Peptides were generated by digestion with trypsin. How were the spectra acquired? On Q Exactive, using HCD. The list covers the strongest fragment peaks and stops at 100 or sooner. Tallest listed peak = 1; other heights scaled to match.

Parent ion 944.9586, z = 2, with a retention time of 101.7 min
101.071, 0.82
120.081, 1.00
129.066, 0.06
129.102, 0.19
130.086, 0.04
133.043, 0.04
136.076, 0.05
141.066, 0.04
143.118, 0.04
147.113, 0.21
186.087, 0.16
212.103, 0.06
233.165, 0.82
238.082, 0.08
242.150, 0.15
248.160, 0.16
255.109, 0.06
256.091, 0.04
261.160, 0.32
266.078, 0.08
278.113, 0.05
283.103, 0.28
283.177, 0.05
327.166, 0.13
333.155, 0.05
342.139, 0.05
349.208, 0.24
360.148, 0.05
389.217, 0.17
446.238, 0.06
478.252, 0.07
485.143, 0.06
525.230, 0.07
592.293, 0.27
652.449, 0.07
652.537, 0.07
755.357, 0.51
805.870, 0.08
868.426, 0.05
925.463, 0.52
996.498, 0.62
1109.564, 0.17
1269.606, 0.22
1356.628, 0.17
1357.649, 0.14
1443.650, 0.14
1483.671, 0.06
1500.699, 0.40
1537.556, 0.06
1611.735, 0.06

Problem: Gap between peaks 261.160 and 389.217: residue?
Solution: They sit 128.057 apart, and that matches glutamine (Q) (residue mass 128.059).

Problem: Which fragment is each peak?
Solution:
120.081,F immonium
101.071,Q immonium
233.165,a2
996.498,y9
925.463,y8
755.357,y6
1500.699,y14
261.160,b2
592.293,y5
349.208,y3
1269.606,y11
147.113,y1
129.102,y1-H2O
1356.628,y12
389.217,b3
186.087,internal QG
248.160,y2
242.150,internal LQ
805.870,y15-H2O++
478.252,y4
129.066,internal AG
1483.671,y14-NH3
446.238,b4
1611.735,y15-NH3
278.113,internal YN
136.076,Y immonium
133.043,C(cam) immonium
130.086,y1-NH3

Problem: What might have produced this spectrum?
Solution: FLQGSSC(cam)IAGIYNETTK - almost certain, 99%

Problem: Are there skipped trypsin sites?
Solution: No missed cleavages.

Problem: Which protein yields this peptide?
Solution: Desmoplakin (DSP, P15924), residues 2253 to 2269.

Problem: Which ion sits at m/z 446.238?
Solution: m/z 446.238 corresponds to b4, i.e. the first 4 residues (FLQG), charge 1+.

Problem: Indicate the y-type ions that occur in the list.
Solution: y1, y2, y3, y4, y5, y6, y8, y9, y11, y12 and y14.